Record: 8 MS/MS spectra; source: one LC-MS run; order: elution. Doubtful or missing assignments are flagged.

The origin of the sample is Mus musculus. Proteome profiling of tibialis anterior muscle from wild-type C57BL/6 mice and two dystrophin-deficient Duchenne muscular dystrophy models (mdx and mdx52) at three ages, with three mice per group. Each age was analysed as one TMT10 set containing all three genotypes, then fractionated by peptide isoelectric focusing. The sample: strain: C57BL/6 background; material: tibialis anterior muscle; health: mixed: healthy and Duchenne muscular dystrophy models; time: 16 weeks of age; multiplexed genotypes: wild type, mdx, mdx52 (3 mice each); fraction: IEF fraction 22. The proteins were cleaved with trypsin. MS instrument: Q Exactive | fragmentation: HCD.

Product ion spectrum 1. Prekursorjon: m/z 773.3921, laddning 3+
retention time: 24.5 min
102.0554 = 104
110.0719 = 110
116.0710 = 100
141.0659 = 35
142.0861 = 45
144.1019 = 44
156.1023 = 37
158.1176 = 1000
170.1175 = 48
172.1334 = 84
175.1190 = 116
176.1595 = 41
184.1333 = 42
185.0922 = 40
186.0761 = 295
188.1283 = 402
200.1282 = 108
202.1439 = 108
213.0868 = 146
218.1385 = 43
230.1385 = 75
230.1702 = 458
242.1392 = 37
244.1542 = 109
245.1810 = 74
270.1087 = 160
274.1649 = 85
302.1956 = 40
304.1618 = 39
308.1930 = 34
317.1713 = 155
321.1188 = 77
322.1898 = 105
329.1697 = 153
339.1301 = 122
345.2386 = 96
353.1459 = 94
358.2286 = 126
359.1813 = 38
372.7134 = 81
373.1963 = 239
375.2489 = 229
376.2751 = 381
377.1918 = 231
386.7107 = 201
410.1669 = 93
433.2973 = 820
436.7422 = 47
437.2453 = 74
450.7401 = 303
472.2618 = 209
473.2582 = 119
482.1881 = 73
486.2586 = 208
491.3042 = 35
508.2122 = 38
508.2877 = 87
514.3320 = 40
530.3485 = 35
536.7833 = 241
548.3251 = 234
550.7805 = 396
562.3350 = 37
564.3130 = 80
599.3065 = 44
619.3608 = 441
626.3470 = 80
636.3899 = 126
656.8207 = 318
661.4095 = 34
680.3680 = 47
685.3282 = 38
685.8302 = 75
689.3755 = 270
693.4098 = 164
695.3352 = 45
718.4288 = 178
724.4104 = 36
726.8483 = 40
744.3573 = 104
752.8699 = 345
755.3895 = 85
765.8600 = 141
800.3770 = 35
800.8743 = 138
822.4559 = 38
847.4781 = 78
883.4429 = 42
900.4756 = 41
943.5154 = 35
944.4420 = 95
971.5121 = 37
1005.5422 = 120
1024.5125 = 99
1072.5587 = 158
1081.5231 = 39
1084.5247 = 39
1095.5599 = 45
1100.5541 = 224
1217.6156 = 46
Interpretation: none found

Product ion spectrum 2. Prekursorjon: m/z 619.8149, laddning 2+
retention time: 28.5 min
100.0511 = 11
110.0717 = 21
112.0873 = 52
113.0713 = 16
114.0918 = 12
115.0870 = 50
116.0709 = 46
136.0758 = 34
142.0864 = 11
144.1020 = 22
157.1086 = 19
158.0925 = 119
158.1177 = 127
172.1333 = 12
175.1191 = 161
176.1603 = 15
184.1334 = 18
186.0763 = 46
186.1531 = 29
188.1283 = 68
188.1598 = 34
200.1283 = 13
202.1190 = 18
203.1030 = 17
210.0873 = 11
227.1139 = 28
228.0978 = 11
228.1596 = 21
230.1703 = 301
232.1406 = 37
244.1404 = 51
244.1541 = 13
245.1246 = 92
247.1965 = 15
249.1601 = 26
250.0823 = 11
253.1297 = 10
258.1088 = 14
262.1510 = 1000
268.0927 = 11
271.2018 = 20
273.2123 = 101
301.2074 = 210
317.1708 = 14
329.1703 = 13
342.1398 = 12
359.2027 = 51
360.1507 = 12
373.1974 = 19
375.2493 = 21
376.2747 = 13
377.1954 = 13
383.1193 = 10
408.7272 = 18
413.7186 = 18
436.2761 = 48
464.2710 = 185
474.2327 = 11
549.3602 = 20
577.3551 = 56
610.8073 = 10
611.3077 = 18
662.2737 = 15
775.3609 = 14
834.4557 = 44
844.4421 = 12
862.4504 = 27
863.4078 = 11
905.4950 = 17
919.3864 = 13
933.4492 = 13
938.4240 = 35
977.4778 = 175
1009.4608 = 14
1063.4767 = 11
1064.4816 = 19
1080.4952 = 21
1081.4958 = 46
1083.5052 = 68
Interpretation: [TMT6plex]-AYID[Dehydrated]STDSR
Certainty: tentative
Other possibilities: [TMT6plex]-AYIDS[Dehydrated]TDSR, speculative; [TMT6plex]-AYIDSTD[Dehydrated]SR, speculative; [TMT6plex]-AYIDST[Dehydrated]DSR, speculative
The fragments leave the site open.
Fragment ions (best match): imm. R-NH3 (112.0873) | imm. Y (136.0758) | y1-H2O (157.1086) | y1-NH3 (158.0925) | y1 (175.1191) | tag ion (230.1703) | y2-H2O (244.1404) | y2-NH3 (245.1246) | y2 (262.1510) | a1 (273.2123) | b1 (301.2074) | y3-NH3 (360.1507) | a2 (436.2761) | b2 (464.2710) | a3 (549.3602) | b3 (577.3551) | parent-H2O++ (610.8073) | parent-NH3++ (611.3077) | y6 (662.2737) | y7 (775.3609) | a6 (834.4557) | b6-H2O (844.4421) | b6 (862.4504) | y8 (938.4240) | b7 (977.4778)

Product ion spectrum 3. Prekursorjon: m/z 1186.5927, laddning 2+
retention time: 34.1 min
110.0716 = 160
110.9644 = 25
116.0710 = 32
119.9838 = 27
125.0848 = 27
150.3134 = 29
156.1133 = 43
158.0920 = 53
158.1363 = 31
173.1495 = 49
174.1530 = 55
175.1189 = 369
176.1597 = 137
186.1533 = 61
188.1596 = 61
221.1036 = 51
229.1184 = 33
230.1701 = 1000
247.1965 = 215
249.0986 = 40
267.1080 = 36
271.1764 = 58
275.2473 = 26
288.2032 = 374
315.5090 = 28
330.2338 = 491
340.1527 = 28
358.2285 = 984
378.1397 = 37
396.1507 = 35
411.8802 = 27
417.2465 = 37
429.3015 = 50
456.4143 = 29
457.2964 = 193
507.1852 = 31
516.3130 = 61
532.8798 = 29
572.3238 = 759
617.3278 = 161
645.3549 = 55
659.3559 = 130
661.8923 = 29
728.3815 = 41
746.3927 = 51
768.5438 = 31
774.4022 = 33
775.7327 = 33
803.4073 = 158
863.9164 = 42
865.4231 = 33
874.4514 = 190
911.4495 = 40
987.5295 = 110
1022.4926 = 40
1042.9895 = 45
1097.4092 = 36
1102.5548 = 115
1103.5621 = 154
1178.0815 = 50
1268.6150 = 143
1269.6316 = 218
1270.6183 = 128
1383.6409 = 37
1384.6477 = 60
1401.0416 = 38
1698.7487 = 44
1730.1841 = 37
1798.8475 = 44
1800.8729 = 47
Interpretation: [TMT6plex]-QVDSSGAIDTQQHEEVELR with an M+2 precursor
Certainty: firm
Fragment ions: imm. H (110.0716) | y1-NH3 (158.0920) | y1 (175.1189) | internal ID (229.1184) | tag ion (230.1701) | internal HE-H2O (249.0986) | internal HE (267.1080) | y2-NH3 (271.1764) | y2 (288.2032) | a1 (330.2338) | b1 (358.2285) | internal HEE-H2O (378.1397) | internal HEE (396.1507) | y3 (417.2465) | a2 (429.3015) | b2 (457.2964) | y4 (516.3130) | b3 (572.3238) | y5 (645.3549) | b4 (659.3559) | b5-H2O (728.3815) | b5 (746.3927) | y6 (774.4022) | b6 (803.4073) | b7 (874.4514) | y7 (911.4495) | b8 (987.5295) | y8-NH3 (1022.4926) | b9 (1102.5548) | b9 isotope (1103.5621) | y10 (1268.6150) | y11 (1383.6409) | y11 isotope (1384.6477) | y16 (1798.8475)

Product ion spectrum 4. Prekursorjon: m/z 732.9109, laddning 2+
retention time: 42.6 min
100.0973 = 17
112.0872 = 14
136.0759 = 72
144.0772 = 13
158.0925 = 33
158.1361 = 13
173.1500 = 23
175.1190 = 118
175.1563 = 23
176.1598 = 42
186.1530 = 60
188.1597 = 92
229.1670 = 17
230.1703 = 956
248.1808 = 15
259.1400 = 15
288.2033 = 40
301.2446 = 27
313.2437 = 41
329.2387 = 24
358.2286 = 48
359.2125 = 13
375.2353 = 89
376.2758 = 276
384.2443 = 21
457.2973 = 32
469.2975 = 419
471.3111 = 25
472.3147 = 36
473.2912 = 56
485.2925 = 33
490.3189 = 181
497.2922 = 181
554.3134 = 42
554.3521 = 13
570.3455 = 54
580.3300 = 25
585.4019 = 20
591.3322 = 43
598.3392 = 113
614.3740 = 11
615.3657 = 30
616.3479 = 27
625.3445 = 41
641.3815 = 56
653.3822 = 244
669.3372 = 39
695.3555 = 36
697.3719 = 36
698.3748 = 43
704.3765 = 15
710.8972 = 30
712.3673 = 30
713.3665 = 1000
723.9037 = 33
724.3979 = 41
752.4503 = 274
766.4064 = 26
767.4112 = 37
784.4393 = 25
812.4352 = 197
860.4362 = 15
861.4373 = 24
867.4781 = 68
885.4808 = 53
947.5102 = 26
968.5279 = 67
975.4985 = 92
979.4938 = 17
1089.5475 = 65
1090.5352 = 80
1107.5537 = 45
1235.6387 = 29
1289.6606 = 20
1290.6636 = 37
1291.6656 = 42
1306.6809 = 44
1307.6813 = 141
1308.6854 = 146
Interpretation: [TMT6plex]-D[Dehydrated]GLTDVYNK[TMT6plex]
Certainty: good
Fragment ions: imm. Y (136.0759) | tag ion (230.1703) | y1 (376.2758) | a3 (469.2975) | y2-NH3 (473.2912) | y2 (490.3189) | b3 (497.2922) | a4 (570.3455) | b4-H2O (580.3300) | b4 (598.3392) | y3 (653.3822) | b5-H2O (695.3555) | b5 (713.3665) | parent-H2O++ (723.9037) | parent-NH3++ (724.3979) | y4 (752.4503) | a6 (784.4393) | b6 (812.4352) | y5 (867.4781) | a7 (947.5102) | y6 (968.5279) | b7 (975.4985) | b8 (1089.5475)

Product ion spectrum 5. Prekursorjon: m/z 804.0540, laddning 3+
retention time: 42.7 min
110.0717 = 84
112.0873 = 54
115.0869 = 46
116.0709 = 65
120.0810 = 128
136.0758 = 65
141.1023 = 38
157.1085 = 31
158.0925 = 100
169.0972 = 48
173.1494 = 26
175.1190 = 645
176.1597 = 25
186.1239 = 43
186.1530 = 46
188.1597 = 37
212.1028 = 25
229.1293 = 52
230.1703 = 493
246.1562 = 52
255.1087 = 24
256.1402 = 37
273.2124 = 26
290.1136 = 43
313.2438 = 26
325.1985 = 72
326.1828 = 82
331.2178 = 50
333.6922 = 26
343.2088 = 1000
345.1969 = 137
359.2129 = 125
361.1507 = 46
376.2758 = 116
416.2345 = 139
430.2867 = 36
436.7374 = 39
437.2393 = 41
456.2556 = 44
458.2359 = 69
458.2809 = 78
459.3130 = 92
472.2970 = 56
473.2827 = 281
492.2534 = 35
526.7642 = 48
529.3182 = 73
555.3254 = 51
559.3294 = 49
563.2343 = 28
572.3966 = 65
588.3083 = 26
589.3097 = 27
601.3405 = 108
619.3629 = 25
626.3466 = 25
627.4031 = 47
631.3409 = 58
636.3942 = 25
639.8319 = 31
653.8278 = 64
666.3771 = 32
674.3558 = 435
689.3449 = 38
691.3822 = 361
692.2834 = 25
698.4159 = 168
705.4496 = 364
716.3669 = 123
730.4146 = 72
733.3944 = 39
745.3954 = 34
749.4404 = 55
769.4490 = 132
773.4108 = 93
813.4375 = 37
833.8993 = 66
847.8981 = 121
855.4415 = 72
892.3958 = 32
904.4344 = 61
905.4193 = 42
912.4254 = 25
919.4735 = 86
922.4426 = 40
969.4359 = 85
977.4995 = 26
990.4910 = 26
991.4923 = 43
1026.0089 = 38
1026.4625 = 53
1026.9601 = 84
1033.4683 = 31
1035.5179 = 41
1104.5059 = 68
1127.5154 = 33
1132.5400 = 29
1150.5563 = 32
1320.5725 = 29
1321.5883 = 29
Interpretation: [TMT6plex]-ELEDRFASEANGYQ[Ammonia-loss]DNIAR
Certainty: tentative
Other possibilities: [TMT6plex]-ELEDRFASEAN[Ammonia-loss]GYQDNIAR, speculative
The fragments leave the site open.
Fragment ions (best match): imm. R-NH3 (112.0873) | imm. F (120.0810) | imm. Y (136.0758) | y1-H2O (157.1085) | y1-NH3 (158.0925) | y1 (175.1190) | y2-NH3 (229.1293) | tag ion (230.1703) | y2 (246.1562) | a1 (331.2178) | b1 (359.2129) | b5++ (436.7374) | b5++ isotope (437.2393) | y4-NH3 (456.2556) | b2 (472.2970) | y4 (473.2827) | y5 (588.3083) | b8++ (589.3097) | b3 (601.3405) | b9++ (653.8278) | b10++ (689.3449) | b4 (716.3669) | y15++ (847.8981) | b5-NH3 (855.4415) | y16++ (905.4193) | b15++ (969.4359) | b16++ (1026.4625) | b16++ isotope (1026.9601) | y9 (1033.4683) | y10 (1104.5059) | y12 (1320.5725)

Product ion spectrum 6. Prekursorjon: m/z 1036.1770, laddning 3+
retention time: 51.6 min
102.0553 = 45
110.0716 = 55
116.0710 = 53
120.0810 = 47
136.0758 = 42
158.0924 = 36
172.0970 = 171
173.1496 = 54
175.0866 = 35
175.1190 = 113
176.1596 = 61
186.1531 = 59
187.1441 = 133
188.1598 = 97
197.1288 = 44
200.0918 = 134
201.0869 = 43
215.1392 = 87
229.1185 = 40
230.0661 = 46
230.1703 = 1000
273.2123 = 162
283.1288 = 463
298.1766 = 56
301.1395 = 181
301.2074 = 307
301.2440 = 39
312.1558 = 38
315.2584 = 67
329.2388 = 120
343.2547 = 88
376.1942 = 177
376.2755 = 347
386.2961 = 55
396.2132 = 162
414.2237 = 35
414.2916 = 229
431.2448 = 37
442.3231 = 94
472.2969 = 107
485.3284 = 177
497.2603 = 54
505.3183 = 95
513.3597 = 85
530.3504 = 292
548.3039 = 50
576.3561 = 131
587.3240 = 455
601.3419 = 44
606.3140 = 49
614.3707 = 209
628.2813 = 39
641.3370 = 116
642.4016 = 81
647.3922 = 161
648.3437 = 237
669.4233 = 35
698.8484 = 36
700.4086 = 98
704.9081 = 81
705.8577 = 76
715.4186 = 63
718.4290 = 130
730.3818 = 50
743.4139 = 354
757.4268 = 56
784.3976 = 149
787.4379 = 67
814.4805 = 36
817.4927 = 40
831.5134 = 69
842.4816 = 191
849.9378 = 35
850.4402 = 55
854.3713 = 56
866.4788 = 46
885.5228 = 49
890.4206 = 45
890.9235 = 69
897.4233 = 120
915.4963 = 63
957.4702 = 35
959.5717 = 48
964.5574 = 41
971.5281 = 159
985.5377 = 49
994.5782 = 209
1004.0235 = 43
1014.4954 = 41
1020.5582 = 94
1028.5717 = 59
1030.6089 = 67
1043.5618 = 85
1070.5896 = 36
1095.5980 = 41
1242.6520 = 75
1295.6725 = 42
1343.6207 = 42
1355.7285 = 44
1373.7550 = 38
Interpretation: [TMT6plex]-ALAEEVEVQDGPNDDGE[Methyl]MFMRPGK[TMT6plex]
Certainty: fair
Fragment ions: imm. E (102.0553) | imm. F (120.0810) | tag ion (230.1703) | a1 (273.2123) | b1 (301.2074) | y1 (376.2755) | a2 (386.2961) | b2 (414.2916) | b3 (485.3284) | y3 (530.3504) | y7++ (548.3039) | b4 (614.3707) | y9++ (648.3437) | y4-NH3 (669.4233) | y10++ (705.8577) | a5 (715.4186) | b5 (743.4139) | y5 (817.4927) | b6 (842.4816) | y14++ (897.4233) | y6 (964.5574) | b7 (971.5281) | b8 (1070.5896) | y7 (1095.5980) | y9 (1295.6725)

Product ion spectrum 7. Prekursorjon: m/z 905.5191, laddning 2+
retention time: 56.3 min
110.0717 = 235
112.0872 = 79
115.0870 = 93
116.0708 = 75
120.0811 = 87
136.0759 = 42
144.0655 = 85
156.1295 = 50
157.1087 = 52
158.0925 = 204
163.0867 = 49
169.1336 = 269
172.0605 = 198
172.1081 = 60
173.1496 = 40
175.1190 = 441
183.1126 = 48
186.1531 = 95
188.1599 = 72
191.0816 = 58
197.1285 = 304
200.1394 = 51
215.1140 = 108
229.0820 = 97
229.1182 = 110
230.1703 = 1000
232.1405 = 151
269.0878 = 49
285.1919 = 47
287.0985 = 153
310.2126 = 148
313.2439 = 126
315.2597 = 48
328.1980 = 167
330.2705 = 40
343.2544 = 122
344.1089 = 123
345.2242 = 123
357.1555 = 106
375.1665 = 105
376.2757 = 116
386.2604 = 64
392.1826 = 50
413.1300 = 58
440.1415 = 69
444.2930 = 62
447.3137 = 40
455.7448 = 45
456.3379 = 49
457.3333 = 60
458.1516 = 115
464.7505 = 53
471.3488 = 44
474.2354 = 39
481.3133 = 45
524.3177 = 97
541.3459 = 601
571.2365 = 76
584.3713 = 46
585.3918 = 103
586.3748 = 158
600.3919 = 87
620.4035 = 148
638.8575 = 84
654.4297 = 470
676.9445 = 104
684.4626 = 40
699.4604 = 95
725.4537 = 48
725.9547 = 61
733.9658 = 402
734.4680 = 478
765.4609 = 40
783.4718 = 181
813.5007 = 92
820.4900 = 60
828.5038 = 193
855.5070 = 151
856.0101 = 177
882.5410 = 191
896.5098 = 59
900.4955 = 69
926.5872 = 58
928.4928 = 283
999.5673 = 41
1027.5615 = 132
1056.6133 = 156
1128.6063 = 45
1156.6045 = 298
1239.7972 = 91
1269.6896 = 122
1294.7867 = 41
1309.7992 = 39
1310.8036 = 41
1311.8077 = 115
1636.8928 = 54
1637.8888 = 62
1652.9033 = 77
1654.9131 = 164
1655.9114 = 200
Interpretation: [TMT6plex]-AGDNIK[Succinyl]VEIPVLGR
Certainty: good
Fragment ions: imm. R-NH3 (112.0872) | y1-H2O (157.1087) | y1-NH3 (158.0925) | y1 (175.1190) | y2-NH3 (215.1140) | tag ion (230.1703) | y2 (232.1405) | internal GDN (287.0985) | internal IPV (310.2126) | y3-NH3 (328.1980) | y3 (345.2242) | y4 (444.2930) | y5-NH3 (524.3177) | y5 (541.3459) | y6 (654.4297) | y7-H2O (765.4609) | y7 (783.4718) | y8 (882.5410) | parent-H2O++ (896.5098) | a6 (900.4955) | b6 (928.4928) | a7 (999.5673) | b7 (1027.5615) | a8 (1128.6063) | b8 (1156.6045) | b9 (1269.6896)

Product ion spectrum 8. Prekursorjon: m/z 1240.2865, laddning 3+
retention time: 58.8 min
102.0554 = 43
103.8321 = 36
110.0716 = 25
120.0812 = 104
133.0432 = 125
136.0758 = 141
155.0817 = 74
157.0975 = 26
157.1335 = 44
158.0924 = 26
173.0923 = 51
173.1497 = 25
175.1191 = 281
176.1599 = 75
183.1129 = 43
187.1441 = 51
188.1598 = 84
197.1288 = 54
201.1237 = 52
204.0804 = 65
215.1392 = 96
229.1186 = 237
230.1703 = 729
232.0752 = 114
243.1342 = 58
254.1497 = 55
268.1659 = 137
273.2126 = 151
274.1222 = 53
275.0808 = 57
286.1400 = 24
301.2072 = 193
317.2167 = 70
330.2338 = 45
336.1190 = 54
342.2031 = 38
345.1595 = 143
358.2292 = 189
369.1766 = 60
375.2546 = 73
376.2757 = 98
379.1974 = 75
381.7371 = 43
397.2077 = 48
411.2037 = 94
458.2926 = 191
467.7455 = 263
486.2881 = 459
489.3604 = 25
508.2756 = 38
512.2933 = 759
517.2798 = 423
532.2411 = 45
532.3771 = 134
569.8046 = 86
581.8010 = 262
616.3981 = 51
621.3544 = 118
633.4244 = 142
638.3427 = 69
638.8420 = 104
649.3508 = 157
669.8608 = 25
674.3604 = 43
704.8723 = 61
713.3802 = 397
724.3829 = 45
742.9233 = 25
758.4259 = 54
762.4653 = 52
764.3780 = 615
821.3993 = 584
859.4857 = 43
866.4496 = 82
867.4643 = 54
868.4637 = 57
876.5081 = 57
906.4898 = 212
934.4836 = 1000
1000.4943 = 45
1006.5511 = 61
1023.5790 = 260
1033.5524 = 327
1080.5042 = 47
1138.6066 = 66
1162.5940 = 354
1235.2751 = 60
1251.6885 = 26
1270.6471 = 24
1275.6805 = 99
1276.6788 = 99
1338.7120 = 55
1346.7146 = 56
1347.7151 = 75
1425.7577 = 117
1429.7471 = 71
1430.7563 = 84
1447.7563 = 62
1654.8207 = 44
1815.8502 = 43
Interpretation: [TMT6plex]-AGQYDGLVELATIC[Carbamidomethyl]ALC[Carbamidomethyl]NDSSLDFNETK[TMT6plex]GV
Certainty: firm
Fragment ions: imm. E (102.0554) | imm. F (120.0812) | imm. C(cam) (133.0432) | imm. Y (136.0758) | internal AT-H2O (155.0817) | y2-H2O (157.0975) | internal AT (173.0923) | internal SL-H2O (183.1129) | internal TI-CO (187.1441) | internal TI-H2O (197.1288) | internal SL (201.1237) | internal C[Carbamidomethyl]A-CO (204.0804) | internal TI (215.1392) | internal VE (229.1186) | tag ion (230.1703) | internal C[Carbamidomethyl]A (232.0752) | internal EL (243.1342) | a1 (273.2126) | internal IC[Carbamidomethyl] (274.1222) | internal C[Carbamidomethyl]N (275.0808) | internal DGL (286.1400) | b1 (301.2072) | a2 (330.2338) | internal YDG (336.1190) | internal LVE (342.2031) | internal IC[Carbamidomethyl]A (345.1595) | b2 (358.2292) | y5++ (381.7371) | a3 (458.2926) | b3 (486.2881) | y7++ (512.2933) | y8++ (569.8046) | y4-NH3 (616.3981) | a4 (621.3544) | y4 (633.4244) | b4 (649.3508) | y10++ (669.8608) | y11-NH3++ (704.8723) | y11++ (713.3802) | y5 (762.4653) | b5 (764.3780) | b6 (821.3993) | y6-NH3 (859.4857) | y6 (876.5081) | a7 (906.4898) | b7 (934.4836) | y7-NH3 (1006.5511) | y7 (1023.5790) | b8 (1033.5524) | y8 (1138.6066) | b9 (1162.5940) | y9 (1251.6885) | b10 (1275.6805) | b10 isotope (1276.6788) | y10 (1338.7120) | b11 (1346.7146) | b11 isotope (1347.7151) | y11 (1425.7577) | b12-H2O (1429.7471) | b12-NH3 (1430.7563) | b12 (1447.7563) | y13 (1654.8207)